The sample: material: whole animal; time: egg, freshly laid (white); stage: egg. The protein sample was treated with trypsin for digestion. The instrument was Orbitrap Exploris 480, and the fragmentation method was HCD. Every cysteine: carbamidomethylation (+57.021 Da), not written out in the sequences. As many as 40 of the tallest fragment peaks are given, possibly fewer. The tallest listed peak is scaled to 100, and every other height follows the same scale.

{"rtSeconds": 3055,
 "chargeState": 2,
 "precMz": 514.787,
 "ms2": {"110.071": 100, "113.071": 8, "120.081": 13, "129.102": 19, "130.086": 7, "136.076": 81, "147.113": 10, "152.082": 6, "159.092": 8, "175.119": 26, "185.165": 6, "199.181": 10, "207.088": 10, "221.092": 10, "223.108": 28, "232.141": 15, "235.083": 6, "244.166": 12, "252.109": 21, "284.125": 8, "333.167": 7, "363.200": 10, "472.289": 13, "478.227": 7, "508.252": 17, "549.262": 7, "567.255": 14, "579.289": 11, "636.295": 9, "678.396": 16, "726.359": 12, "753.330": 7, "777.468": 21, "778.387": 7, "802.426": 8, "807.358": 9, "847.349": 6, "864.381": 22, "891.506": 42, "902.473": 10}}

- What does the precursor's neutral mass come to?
  It comes to 1027.559 Da, via (m/z − 1.00728) × 2.

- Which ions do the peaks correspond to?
  y_1 +R: 175.12
y_5: 678.40
y_6 +V: 777.47
y_7 +N: 891.51
b_2 +HN: 252.11
b_2-NH3: 235.08
b_3-H2O: 333.17
imm. H: 110.07
imm. Y: 136.08

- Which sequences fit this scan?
  HNVYINIR, firm, 99%

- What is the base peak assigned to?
  m/z: 110.071 | Ion: imm. H | Description: the immonium ion of histidine

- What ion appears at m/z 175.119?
  m/z 175.119 is y_1: the last residue (R), charge 1+.